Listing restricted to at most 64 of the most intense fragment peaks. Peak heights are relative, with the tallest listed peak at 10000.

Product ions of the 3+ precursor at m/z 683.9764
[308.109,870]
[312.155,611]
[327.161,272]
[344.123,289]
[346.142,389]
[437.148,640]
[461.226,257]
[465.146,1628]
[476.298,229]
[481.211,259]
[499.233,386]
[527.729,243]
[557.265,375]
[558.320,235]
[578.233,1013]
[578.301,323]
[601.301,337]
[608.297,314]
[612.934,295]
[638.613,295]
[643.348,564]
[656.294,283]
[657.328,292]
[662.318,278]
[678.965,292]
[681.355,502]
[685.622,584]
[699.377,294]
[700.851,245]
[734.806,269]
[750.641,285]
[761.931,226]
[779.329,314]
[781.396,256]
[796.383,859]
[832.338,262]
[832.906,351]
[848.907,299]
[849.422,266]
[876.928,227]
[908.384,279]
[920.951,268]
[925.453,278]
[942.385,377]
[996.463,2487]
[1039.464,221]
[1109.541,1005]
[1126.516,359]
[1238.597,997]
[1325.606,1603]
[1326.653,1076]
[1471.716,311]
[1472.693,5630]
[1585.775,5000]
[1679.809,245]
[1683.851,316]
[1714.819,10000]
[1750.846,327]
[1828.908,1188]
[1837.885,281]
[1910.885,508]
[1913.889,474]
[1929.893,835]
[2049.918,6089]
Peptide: C(+119.00)LELFSELAEDKENYK
Certainty: 0.85
PTMs: cysteinylation on C1
Theoretical neutral mass: 2048.9071 Da
Error: +0.1 ppm
Matched intensity: 69%
Bond coverage: 9 of 15
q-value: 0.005
Protein: Heat shock protein HSP 90-beta (HSP90AB1, P08238)
Peak annotations: 1714.819 [y14] | 2049.918 [parent] | 1472.693 [y12] | 1585.775 [y13] | 996.463 [y8] | 465.146 [b3] | 1325.606 [y11] | 578.233 [b4] | 1109.541 [y9] | 1238.597 [y10] | 308.109 [a2] | 796.383 [y6] | 437.148 [a3] | 681.355 [y5] | 848.907 [y14-H2O 2+]

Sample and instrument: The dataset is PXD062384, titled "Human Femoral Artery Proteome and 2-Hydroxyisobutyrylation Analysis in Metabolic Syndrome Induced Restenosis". Source organism: Homo sapiens. Enzyme used for proteolysis: trypsin. Note that the instrument was timsTOF Pro. Fragment m/z values are singly charged equivalents where a charge could be assigned, and as recorded otherwise.